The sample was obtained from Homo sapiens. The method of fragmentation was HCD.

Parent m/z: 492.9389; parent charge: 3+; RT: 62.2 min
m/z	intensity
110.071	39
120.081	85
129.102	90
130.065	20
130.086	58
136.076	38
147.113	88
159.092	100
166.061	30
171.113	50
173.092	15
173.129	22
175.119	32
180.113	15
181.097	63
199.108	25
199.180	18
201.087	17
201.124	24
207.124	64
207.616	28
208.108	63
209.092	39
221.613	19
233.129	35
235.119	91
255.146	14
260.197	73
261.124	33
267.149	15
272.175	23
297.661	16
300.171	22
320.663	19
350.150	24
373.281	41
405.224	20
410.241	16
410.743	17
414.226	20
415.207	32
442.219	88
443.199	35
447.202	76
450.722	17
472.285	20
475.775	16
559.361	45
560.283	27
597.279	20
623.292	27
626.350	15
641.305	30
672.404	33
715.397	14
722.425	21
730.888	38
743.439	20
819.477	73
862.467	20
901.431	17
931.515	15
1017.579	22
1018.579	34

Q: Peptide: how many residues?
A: 12 residues in total.

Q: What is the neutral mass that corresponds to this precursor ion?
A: 1475.795 Da, which is the difference m/z − 1.00728 multiplied by 3.

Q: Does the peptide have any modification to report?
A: Negative.

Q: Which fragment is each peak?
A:
147.113 y1+
260.197 y2+
373.281 y3+
559.361 y4+
722.425 y5+
819.477 y6+
410.241 y6++
1017.579 y8+
626.350 y10++
129.102 y1-H2O+
130.086 y1-NH3+
208.108 b2-H2O+
209.092 b2-NH3+
442.219 b4-H2O+
221.613 b4-H2O++
641.305 b6-NH3+
320.663 b6-H2O++
450.722 b8-H2O++
171.113 internal PT-CO
181.097 internal PT-H2O
199.108 internal PT
207.124 internal PH-CO
233.129 internal PY-CO
235.119 internal PH
261.124 internal PY
272.175 internal WI-CO
300.171 internal WI
350.150 internal YW
447.202 internal PYW
110.071 imm. H
136.076 imm. Y
159.092 imm. W
410.743 y6++ isotope

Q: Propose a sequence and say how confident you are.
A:
1. QPPHPTPYWILK (very strong)